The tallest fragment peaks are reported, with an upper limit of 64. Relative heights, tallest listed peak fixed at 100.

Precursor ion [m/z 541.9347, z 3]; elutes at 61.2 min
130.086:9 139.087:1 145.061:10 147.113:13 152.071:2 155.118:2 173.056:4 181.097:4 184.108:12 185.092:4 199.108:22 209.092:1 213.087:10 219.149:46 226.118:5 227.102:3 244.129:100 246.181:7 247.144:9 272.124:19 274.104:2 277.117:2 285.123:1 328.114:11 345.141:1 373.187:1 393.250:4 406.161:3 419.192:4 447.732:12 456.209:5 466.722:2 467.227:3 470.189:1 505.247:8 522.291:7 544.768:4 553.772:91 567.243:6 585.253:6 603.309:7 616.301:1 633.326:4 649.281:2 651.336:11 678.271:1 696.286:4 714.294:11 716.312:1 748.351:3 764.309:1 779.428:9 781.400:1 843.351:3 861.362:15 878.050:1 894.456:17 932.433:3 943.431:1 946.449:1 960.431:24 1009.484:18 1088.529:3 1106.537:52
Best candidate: (+57.02)-DVFVPDDKEEFVK, fairly confident, 85%; else another sequence or form, doubtful, 15%
Mods: carbamidomethylation on the N-terminus; Error: -0.3 ppm; Matched intensity: 79%; Protein's organism: Mus musculus; Measured neutral mass: 1622.782 Da; Order taken from the database: none
Annotated peaks:
- y1-NH3, 130.09
- a1, 145.06
- y1, 147.11
- b1, 173.06
- internal PD-CO, 185.09
- internal PD, 213.09
- internal VF-CO, 219.15
- a2, 244.13
- y2, 246.18
- internal VF, 247.14
- b2, 272.12
- internal EF, 277.12
- internal PDD, 328.11
- y3, 393.25
- internal EEF, 406.16
- b3, 419.19
- y7++, 447.73
- internal PDDK, 456.21
- y8++, 505.25
- y4, 522.29
- y9-H2O++, 544.77
- y9++, 553.77
- internal PDDKE, 585.25
- y10++, 603.31
- y5-H2O, 633.33
- y5, 651.34
- internal PDDKEE, 714.29
- y6, 779.43
- y7, 894.46
- y8, 1009.48
- y9-H2O, 1088.53
- y9, 1106.54

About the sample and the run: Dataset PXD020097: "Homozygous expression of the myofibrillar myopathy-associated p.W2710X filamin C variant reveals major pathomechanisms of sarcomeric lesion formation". The sample was prepared from Mus musculus. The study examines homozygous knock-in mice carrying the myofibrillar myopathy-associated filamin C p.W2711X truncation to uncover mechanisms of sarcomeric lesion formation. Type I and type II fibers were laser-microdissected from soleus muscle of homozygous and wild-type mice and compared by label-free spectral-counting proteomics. Sample details: material: soleus muscle fiber sarcoplasm, laser-microdissected; extract: tryptic digest. The digesting enzyme was trypsin. Note that the instrument was Q Exactive.